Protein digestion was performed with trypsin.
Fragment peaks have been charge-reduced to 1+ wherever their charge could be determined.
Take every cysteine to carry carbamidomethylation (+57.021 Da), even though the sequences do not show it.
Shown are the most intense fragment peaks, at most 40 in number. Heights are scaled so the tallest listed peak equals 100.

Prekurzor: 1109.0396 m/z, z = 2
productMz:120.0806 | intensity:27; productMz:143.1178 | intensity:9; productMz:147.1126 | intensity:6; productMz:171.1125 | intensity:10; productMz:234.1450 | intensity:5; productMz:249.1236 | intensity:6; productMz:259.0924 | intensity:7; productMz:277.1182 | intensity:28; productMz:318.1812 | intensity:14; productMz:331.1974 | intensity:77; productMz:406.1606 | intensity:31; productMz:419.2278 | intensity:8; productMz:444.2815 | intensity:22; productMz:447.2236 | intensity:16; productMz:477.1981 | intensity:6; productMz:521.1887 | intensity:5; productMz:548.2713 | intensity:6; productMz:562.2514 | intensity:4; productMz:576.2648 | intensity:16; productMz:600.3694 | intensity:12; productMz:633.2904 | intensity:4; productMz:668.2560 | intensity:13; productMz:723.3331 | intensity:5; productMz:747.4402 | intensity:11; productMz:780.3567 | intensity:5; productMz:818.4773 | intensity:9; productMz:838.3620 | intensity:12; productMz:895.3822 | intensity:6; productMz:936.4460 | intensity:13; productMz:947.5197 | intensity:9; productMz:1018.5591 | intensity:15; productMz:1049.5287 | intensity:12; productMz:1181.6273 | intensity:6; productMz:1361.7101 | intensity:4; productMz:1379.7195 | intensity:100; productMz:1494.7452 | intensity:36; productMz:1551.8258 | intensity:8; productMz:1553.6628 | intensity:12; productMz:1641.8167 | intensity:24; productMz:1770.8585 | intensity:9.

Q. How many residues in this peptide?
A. It contains 20 residues.

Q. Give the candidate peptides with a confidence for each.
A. AVFEEFDPTYAEAFGVIPSK (99%)

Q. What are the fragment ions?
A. 120.0806 (immonium F), 143.1178 (a2), 147.1126 (y1), 171.1125 (b2), 234.1450 (y2), 249.1236 (internal FE-CO), 259.0924 (internal EE), 277.1182 (internal FE), 318.1812 (b3), 331.1974 (y3), 406.1606 (internal FEE), 419.2278 (a4), 444.2815 (y4), 447.2236 (b4), 477.1981 (internal DPTY), 521.1887 (internal EEFD), 548.2713 (a5), 562.2514 (internal PTYAE), 576.2648 (b5), 600.3694 (y6), 633.2904 (internal PTYAEA), 723.3331 (b6), 747.4402 (y7), 818.4773 (y8), 838.3620 (b7), 947.5197 (y9), 1018.5591 (y10), 1181.6273 (y11), 1361.7101 (y13-H2O), 1379.7195 (y13), 1494.7452 (y14), 1641.8167 (y15), 1770.8585 (y16)

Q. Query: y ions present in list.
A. y1, y2, y3, y4, y6, y7, y8, y9, y10, y11, y13, y14, y15 and y16.

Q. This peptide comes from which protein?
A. Uncharacterized protein LOC104238459 (LOC104238459, A0A1U7XGB7, Nicotiana sylvestris), residues 318 to 337; it is shared, with other genes numbering 2.

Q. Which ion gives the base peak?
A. The peak at m/z 1379.7195 belongs to y13, i.e. the last 13 residues (PTYAEAFGVIPSK), charge 1+.

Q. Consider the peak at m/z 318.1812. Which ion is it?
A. Peak at m/z 318.1812, assigned b3: the first 3 residues (AVF), charge 1+.